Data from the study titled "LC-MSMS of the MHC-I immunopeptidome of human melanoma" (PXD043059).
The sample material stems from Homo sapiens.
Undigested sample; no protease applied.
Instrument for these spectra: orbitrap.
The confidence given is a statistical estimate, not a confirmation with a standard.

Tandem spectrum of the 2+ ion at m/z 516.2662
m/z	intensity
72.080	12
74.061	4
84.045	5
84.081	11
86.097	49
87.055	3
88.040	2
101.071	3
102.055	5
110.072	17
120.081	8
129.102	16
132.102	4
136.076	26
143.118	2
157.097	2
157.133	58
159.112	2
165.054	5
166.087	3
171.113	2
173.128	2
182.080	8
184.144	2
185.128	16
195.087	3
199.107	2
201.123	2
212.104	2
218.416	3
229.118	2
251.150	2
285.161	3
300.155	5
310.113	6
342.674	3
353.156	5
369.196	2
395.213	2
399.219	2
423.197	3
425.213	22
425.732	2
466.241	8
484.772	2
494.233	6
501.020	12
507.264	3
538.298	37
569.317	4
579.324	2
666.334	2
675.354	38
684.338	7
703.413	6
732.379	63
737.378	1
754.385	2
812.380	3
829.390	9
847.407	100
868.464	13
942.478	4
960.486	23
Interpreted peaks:
m/z 86.10: Imm-L/I
m/z 88.04: Imm-D
m/z 110.07: Imm-H
m/z 136.08: Imm-Y
m/z 157.13: a2+
m/z 173.13: int. LS-CO
m/z 182.08: y1+
m/z 185.13: b2+
m/z 195.09: int. GH
m/z 201.12: int. LS
m/z 229.12: int. LD
m/z 251.15: int. HL
m/z 300.16: b3+
m/z 310.11: int. DGH
m/z 423.20: int. LDGH
m/z 425.21: y3+
m/z 425.73: b8++
m/z 466.24: a5+
m/z 494.23: b5+
m/z 507.26: precursor-H2O++
m/z 538.30: y4+
m/z 675.35: y5+
m/z 732.38: y6+
m/z 829.39: y7-H2O+
m/z 847.41: y7+
m/z 942.48: y8-H2O+
m/z 960.49: y8+
Call: ALDGHLSRY [0.99]
Modifications: none
Elemental formula: C45H70N14O14
Precursor mass error: -1.7 ppm
Share of listed intensity explained: 75%
Cleavages seen: 7 of 8
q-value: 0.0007
Organism: Homo sapiens
Measured neutral mass: 1030.518 Da